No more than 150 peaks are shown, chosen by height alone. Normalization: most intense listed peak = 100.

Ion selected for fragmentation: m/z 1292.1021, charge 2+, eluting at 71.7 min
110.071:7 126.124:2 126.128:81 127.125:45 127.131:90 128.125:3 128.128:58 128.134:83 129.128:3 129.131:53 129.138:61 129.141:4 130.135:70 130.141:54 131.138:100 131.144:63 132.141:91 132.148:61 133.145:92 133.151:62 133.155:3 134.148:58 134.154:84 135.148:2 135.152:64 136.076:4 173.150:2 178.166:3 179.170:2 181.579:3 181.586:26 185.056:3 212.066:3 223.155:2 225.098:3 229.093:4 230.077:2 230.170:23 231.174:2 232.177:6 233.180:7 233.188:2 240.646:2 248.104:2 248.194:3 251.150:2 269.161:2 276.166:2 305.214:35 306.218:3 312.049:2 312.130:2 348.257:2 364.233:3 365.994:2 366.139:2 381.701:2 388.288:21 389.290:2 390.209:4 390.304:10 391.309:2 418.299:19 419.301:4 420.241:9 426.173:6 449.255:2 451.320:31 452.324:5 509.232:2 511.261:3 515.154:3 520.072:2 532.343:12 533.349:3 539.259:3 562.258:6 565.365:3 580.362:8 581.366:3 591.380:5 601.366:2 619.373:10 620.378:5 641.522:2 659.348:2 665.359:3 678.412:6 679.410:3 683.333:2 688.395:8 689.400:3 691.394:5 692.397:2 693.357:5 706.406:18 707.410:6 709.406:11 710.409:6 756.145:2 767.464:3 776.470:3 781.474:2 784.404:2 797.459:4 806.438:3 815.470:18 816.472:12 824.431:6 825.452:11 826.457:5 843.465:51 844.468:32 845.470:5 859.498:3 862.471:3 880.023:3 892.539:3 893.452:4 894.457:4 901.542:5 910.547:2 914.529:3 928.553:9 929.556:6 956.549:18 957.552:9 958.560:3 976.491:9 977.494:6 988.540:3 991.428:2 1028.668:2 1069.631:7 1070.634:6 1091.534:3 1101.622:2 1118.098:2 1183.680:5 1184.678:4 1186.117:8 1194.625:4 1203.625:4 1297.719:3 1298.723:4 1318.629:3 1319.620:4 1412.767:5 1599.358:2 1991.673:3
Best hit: [+304.2071]-LNSSHIINNNT[+79.9663]S[+79.9663]DEEK[+304.2071]
Assignment confidence: 99%
Also possible: n/a
Mods: a TMTpro tag on the N-terminus, phosphorylation on T11, phosphorylation on S12 and a TMTpro tag on K16
Chemical formula: C89[13C]14H171N25[15N]4O43P2
Monoisotopic mass: 2582.1912 Da
Error: -0.6 ppm
Intensity explained: 86%
Bonds covered: 14 of 15
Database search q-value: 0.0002
Protein match: SDE2-like domain-containing protein (PF3D7_0603000, C6KSN0)
What each peak is:
m/z 110.07: imm H
m/z 126.12: reporter
m/z 126.13: reporter
m/z 127.13: reporter
m/z 127.13: reporter
m/z 128.13: reporter
m/z 128.13: reporter
m/z 128.13: reporter
m/z 129.13: reporter
m/z 129.13: reporter
m/z 129.14: reporter
m/z 129.14: reporter
m/z 130.14: reporter
m/z 130.14: reporter
m/z 131.14: reporter
m/z 131.14: reporter
m/z 132.14: reporter
m/z 132.15: reporter
m/z 133.15: reporter
m/z 133.15: reporter
m/z 133.16: reporter
m/z 134.15: reporter
m/z 134.15: reporter
m/z 135.15: reporter
m/z 135.15: reporter
m/z 223.16: int(HI-CO)
m/z 225.10: int(SH)
m/z 229.09: int(NN)
m/z 251.15: int(HI)
m/z 305.21: cleaved tag
m/z 306.22: cleaved tag 13C
m/z 312.13: int(SSH)
m/z 364.23: int(HII)
m/z 390.30: a1
m/z 391.31: a1 13C
m/z 418.30: b1
m/z 419.30: b1 13C
m/z 426.17: int(NSSH)
m/z 451.32: y1
m/z 452.32: y1 13C
m/z 532.34: b2
m/z 533.35: b2 13C
m/z 580.36: y2
m/z 581.37: y2 13C
m/z 591.38: a3
m/z 601.37: b3-H2O
m/z 619.37: b3
m/z 620.38: b3 13C
m/z 678.41: a4
m/z 679.41: a4 13C
m/z 688.40: b4-H2O
m/z 689.40: b4-H2O 13C
m/z 691.39: y3-H2O
m/z 692.40: y3-H2O 13C
m/z 706.41: b4
m/z 707.41: b4 13C
m/z 709.41: y3
m/z 710.41: y3 13C
m/z 815.47: a5
m/z 816.47: a5 13C
m/z 824.43: y4
m/z 825.45: b5-H2O
m/z 826.46: b5-H2O 13C
m/z 843.47: b5
m/z 844.47: b5 13C
m/z 845.47: b5 13C2
m/z 893.45: y5-H3PO4
m/z 894.46: y5-H3PO4 13C
m/z 928.55: a6
m/z 929.56: a6 13C
m/z 956.55: b6
m/z 957.55: b6 13C
m/z 958.56: b6 13C2
m/z 991.43: y5
m/z 1069.63: b7
m/z 1070.63: b7 13C
m/z 1183.68: b8
m/z 1184.68: b8 13C
m/z 1297.72: b9
m/z 1298.72: b9 13C

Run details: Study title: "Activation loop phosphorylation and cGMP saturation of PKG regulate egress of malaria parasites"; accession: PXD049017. Taxon: Plasmodium falciparum 3D7. Digestion: trypsin. Spectra were recorded on Orbitrap Eclipse using HCD fragmentation.